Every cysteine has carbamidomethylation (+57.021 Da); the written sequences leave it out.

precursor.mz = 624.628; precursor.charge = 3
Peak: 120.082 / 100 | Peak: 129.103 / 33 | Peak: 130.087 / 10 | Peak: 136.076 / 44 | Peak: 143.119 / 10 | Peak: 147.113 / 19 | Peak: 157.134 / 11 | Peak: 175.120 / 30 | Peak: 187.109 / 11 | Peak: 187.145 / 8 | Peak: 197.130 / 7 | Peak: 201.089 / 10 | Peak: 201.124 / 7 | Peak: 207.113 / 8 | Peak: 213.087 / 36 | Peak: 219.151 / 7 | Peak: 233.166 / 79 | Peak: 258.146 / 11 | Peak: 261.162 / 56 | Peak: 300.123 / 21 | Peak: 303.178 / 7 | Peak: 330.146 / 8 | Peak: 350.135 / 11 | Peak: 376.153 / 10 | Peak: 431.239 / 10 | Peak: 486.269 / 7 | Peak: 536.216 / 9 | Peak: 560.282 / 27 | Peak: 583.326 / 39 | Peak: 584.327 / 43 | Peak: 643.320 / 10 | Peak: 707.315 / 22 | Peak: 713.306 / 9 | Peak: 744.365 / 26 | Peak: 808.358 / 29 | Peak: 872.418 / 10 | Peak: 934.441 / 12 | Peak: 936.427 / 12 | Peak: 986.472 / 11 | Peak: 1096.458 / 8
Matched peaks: imm F (120.082), imm Y (136.076), y1+ (175.120), internal VS (187.109), internal PD (213.087), a2+ (233.166), b2+ (261.162), internal SPD (300.123), y2+ (303.178), internal PDY (376.153), y3+ (431.239), y4+ (560.282), y5-CH4SO+ (643.320), y5+ (707.315), y11++ (713.306), y6-CH4SO+ (744.365), y6+ (808.358), y7+ (936.427), y8-CH4SO+ (986.472)
Proposed peptides: {"IFVSPDYNQTM[Oxidation]EQQR": "confident"}
Formula: C80H122N22O28S
Calculated mass: 1870.8520 Da
Share of listed intensity explained: 65%
Backbone bonds with an ion: 9 of 14
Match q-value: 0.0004
Measured neutral mass: 1870.862 Da
Residues whose order the peaks leave open: I1-F2, V3-S4, P5-N8

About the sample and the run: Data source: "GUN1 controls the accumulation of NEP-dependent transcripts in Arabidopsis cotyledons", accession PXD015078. Sample: Arabidopsis thaliana. The sample: strain: Col-0; genotype: wild type; material: seedlings (cotyledons); treatment: lincomycin; time: 6 days after sowing; extract: soluble protein fraction. Digested with trypsin. Instrument = Q Exactive.